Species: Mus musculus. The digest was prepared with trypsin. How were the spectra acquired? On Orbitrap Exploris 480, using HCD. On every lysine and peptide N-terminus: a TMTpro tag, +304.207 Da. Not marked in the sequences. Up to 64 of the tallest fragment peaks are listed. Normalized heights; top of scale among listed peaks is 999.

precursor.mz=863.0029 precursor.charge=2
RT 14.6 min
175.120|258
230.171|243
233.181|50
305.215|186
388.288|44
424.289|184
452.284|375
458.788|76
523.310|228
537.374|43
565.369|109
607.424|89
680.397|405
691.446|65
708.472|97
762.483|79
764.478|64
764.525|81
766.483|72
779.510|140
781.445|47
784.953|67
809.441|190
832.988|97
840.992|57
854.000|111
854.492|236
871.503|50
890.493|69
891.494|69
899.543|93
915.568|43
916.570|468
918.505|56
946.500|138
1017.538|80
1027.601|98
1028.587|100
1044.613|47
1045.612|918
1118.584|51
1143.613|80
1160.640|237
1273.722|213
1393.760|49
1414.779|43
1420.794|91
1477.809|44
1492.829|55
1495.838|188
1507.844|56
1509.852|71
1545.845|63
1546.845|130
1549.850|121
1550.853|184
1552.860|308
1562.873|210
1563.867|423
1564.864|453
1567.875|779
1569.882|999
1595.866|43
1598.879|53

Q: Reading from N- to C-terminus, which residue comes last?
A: Arginine, written R.

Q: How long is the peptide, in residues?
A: It contains 9 residues.

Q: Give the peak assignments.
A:
175.120  y(1) +R
607.424  y(2) +K
708.472  y(3) +T
779.510  y(4) +A
916.570  y(5) +H
458.788  y(5)²⁺
1045.612  y(6) +E
523.310  y(6)²⁺
1160.640  y(7) +D
1273.722  y(8) +I
452.284  b(1) +F
565.369  b(2) +I
680.397  b(3) +D
809.441  b(4) +E
946.500  b(5) +H
1017.538  b(6) +A
1118.584  b(7) +T
691.446  y(3)-NH3
762.483  y(4)-NH3
899.543  y(5)-NH3
1027.601  y(6)-H2O
1028.587  y(6)-NH3
1143.613  y(7)-NH3
424.289  a(1)
537.374  a(2)
781.445  a(4)
918.505  a(5)
854.000  precursor-H2O²⁺
854.492  precursor-NH3²⁺
305.215  cleaved tag

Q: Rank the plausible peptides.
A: FIDEHATKR
Confidence: 0.99

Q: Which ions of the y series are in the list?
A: y1, y2, y3, y4, y5, y6, y7 and y8.